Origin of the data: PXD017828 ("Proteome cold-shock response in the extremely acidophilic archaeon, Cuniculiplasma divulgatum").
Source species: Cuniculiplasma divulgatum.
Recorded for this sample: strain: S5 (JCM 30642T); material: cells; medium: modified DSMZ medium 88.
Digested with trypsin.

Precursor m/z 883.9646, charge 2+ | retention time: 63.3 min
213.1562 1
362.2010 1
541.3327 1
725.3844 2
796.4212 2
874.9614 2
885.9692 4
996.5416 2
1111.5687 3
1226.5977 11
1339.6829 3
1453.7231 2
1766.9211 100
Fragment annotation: y4 (362.2010) | y7 (725.3844) | y8 (796.4212) | y10 (996.5416) | y11 (1111.5687) | y12 (1226.5977) | y13 (1339.6829) | y14 (1453.7231) | b2 (213.1562) | b5 (541.3327) | p-H2O²⁺ (874.9614) | p (1766.9211)
Proposed peptide: LVTNLDDLSASYLGSAK
Estimated confidence: 0.99
Error: +2.7 ppm
Intensity explained: 97%
Cleavages seen: 9 of 16
Residues whose order the peaks leave open: L1-V2, L8-S9, S11-L13, G14-K17